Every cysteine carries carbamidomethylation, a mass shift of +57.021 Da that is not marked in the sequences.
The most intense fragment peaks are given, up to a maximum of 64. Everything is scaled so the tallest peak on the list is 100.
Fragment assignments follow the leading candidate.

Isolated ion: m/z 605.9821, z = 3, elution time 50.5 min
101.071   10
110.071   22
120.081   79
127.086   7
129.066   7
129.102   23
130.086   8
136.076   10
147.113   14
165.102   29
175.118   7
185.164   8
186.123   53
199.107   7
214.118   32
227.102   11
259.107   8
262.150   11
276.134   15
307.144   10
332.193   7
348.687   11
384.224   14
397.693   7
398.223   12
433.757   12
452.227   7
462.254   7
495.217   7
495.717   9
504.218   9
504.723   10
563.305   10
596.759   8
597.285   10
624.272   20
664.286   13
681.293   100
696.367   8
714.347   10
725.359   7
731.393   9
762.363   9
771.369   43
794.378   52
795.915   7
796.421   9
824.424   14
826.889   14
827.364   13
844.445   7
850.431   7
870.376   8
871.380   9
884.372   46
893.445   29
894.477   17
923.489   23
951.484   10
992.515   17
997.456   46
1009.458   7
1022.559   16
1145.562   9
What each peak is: 175.118 y(1), 452.227 y(3), 624.272 y(5), 681.293 y(6), 794.378 y(7), 397.693 y(7)²⁺, 893.445 y(8), 992.515 y(9), 731.393 y(14)²⁺, 795.915 y(15)²⁺, 844.445 y(16)²⁺, 129.066 b(2), 725.359 b(8), 824.424 b(9), 923.489 b(10), 462.254 b(10)²⁺, 1022.559 b(11), 101.071 a(2), 136.076 imm. Y, 796.421 y(15)²⁺+i
Matches: {"GAPEAGNKVVVIGGDNYR": 0.99}
Modifications: none; Chemical formula: C78H126N24O26; Error: -1.7 ppm; Share of listed intensity explained: 33%; Cleavages seen: 11 of 17; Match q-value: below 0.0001; Source protein: Phosphoribosylformylglycinamidine synthase (purL, A0A139LU84); Protein's organism: Bacteroides intestinalis; Observed mass: 1814.924 Da
Likely co-fragmented peptide: NVLGYTDADSR, charge 2, m/z 605.79; its peaks: 214.118 b(2), 262.150 y(2), 384.224 b(4), 664.286 y(6), 884.372 y(8), 997.456 y(9)

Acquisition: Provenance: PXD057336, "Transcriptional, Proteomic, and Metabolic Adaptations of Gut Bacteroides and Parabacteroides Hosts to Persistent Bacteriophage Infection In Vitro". The digesting enzyme was trypsin. Setup: Orbitrap Exploris 480, HCD.